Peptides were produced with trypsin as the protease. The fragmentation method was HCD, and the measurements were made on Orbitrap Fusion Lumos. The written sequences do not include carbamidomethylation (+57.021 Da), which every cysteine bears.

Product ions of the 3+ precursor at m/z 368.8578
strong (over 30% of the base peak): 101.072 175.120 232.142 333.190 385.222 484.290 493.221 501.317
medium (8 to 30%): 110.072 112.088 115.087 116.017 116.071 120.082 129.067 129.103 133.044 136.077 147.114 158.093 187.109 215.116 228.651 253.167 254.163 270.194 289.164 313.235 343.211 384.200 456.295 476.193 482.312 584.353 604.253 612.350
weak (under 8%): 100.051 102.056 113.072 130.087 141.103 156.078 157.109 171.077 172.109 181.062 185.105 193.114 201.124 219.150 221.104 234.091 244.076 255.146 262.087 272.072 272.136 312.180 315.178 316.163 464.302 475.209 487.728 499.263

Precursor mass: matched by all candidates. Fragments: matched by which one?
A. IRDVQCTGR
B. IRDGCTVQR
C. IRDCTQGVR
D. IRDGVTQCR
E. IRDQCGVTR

Answer: A
Matched b and y ion counts: 9 for A, 4 for B, 4 for C, 4 for D and 4 for E.

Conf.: high
Assigned peaks: 101.07 -> imm Q; 112.09 -> imm R-NH3; 133.04 -> imm C(cam); 157.11 -> y1-H2O; 158.09 -> y1-NH3; 175.12 -> y1; 193.11 -> b3²⁺; 215.12 -> y2-NH3; 232.14 -> y2; 234.09 -> internal CT-CO; 244.08 -> internal CT-H2O; 253.17 -> b2-NH3; 262.09 -> internal CT; 270.19 -> b2; 272.14 -> internal RD; 315.18 -> y3-H2O; 316.16 -> y3-NH3; 333.19 -> y3; 385.22 -> b3; 456.30 -> a4; 475.21 -> y4-H2O; 476.19 -> y4-NH3; 484.29 -> b4; 487.73 -> y8-NH3²⁺; 493.22 -> y4; 499.26 -> internal RDVQ; 584.35 -> a5; 604.25 -> y5-NH3; 612.35 -> b5